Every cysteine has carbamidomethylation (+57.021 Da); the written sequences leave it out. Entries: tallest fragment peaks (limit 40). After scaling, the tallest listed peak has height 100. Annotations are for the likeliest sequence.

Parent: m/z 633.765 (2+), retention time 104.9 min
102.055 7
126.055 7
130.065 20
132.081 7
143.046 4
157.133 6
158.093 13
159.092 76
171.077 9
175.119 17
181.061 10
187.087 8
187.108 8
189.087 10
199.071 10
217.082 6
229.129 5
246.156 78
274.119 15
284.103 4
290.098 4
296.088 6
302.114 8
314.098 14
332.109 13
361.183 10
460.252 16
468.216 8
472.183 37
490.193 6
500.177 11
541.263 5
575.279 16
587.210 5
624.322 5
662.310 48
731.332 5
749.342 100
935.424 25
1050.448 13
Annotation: 175.119: y1 +R, 246.156: y2 +A, 361.183: y3 +D, 460.252: y4 +V, 575.279: y5 +D, 662.310: y6 +S, 749.342: y7 +S, 935.424: y8 +W, 468.216: y8^2+, 1050.448: y9 +D, 217.082: b2 +ES, 332.109: b3 +D, 158.093: y1-NH3, 229.129: y2-NH3, 731.332: y7-H2O, 199.071: b2-H2O, 314.098: b3-H2O, 500.177: b4-H2O, 587.210: b5-H2O, 102.055: a1, 189.087: a2, 274.119: WS internal, 290.098: SSD internal, 302.114: DW internal, 159.092: imm. W
Suggested sequence: ESDWSSDVDAR, near certain
Mods: none | Theoretical neutral mass: 1265.5160 Da | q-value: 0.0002 | Source protein: Pyruvate kinase (Bma-pyk-1, A0A0K0JAY7) | Residues: 504-514 | Neutral mass: 1265.515 Da | Stretches of unproven order: E1-S2

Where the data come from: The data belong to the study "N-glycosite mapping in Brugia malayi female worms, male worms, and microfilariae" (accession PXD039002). The specimen is from Brugia malayi. Proteins were subjected to digestion with trypsin. Data were collected on Q Exactive.